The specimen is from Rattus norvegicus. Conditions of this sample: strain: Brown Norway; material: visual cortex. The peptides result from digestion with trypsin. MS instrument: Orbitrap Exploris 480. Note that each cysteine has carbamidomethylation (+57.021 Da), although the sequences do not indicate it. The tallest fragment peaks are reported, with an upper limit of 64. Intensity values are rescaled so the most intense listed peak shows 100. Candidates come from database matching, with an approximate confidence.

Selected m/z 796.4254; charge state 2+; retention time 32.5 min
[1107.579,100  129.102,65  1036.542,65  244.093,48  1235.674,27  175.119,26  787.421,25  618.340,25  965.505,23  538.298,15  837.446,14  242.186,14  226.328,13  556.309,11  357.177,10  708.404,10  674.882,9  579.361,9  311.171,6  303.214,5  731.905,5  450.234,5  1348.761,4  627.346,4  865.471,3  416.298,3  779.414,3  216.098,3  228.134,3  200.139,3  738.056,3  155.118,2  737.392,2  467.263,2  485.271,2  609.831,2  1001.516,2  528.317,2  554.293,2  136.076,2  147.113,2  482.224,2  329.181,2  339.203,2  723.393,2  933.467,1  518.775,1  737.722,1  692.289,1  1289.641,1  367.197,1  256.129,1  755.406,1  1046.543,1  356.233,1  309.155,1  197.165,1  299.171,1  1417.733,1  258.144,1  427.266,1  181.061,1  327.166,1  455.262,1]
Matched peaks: [(175.119, "y1 +R"), (303.214, "y2 +K"), (416.298, "y3 +I"), (579.361, "y4 +Y"), (708.404, "y5 +E"), (837.446, "y6 +E"), (965.505, "y7 +Q"), (1036.542, "y8 +A"), (518.775, "y8 2+"), (1107.579, "y9 +A"), (554.293, "y9 2+"), (1235.674, "y10 +K"), (618.340, "y10 2+"), (1348.761, "y11 +L"), (674.882, "y11 2+"), (731.905, "y12 2+ +N"), (244.093, "b2 +EN"), (357.177, "b3 +L"), (485.271, "b4 +K"), (556.309, "b5 +A"), (627.346, "b6 +A"), (755.406, "b7 +Q"), (1289.641, "b11"), (1417.733, "b12 +K"), (609.831, "y10-NH3 2+"), (723.393, "y12-NH3 2+"), (467.263, "b4-H2O"), (538.298, "b5-H2O"), (737.392, "b7-H2O"), (216.098, "a2"), (329.181, "a3"), (528.317, "a5"), (787.421, "precursor-H2O 2+"), (200.139, "internal KA"), (228.134, "internal NL"), (242.186, "internal LK"), (427.266, "internal NLKA"), (136.076, "imm. Y")]
Assignment: ENLKAAQEEYIKR
Confidence in the match: 99%
Formula: C69H114N20O23 | Theoretical neutral mass: 1590.8366 Da | Matched intensity: 80% | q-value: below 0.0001 | Observed mass: 1590.836 Da | Order taken from the database: none